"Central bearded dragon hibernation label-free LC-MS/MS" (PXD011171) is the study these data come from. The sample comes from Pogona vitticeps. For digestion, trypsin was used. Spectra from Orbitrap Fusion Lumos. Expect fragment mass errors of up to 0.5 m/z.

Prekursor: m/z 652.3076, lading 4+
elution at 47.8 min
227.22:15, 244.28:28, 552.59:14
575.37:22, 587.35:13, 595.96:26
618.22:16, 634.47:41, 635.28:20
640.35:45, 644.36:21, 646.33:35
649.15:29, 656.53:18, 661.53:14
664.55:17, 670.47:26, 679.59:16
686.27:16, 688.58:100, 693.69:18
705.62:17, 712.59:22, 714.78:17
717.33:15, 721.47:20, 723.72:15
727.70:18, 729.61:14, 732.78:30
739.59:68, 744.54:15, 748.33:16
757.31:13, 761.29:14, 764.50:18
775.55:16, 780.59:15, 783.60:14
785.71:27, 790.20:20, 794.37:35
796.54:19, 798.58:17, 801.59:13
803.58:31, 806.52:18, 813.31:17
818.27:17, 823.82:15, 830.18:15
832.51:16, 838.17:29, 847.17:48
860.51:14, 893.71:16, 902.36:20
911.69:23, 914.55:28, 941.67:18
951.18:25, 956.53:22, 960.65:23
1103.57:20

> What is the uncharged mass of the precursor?
The neutral mass is 2605.201 Da, from (m/z − 1.00728) × 4.

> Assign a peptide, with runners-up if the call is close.
TKSEELPESQTSGEFYEKYEPK [99%]

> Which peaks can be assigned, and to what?
ion	m/z
y2-NH3	227.22
y2	244.28
y8 2+	552.59
b5	575.37
y16 3+	640.35
y5	664.55
b6-H2O	670.47
y12 2+	739.59
y13 2+	803.58
y14 2+	847.17
y15 2+	911.69
b8	914.55
y7	956.53
y8	1103.57

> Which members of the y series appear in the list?
y2, y5, y7, y8, y12, y13, y14, y15 and y16.

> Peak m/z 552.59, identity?
The annotation at m/z 552.59 is y8 2+, which stands for the last 8 residues (FYEKYEPK), charge 2+.

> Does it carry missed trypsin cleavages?
2 in total, after K2 and K18.

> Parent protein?
phosphorylase kinase (PHKG1, A0ABM5EMS7), residues 2 to 23.